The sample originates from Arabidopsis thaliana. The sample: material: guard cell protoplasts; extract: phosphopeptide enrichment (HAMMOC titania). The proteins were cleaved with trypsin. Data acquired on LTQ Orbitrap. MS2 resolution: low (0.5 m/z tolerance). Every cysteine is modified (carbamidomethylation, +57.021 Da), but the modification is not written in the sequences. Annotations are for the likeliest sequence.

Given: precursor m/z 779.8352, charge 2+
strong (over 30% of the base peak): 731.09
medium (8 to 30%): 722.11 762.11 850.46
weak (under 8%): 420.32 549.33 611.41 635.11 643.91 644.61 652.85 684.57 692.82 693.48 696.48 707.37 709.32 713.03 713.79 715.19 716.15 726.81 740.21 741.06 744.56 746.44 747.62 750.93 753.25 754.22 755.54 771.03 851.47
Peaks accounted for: 611.41 -> b7-H3PO4 | 709.32 -> b7 | 731.09 -> prec-H3PO4 2+ | 753.25 -> y7 | 754.22 -> y7 iso1 | 850.46 -> y8 | 851.47 -> y8 iso1
Ranking:
- SSPGGRS[Phospho]PGFETGSR (0.85)
- SS[Phospho]PGGRSPGFETGSR (0.10)
Calculated monoisotopic mass: 1557.6573 Da; Precursor error: -0.9 ppm; Share of listed intensity explained: 57%; Order not shown by the fragments: S1-S7, G9-R15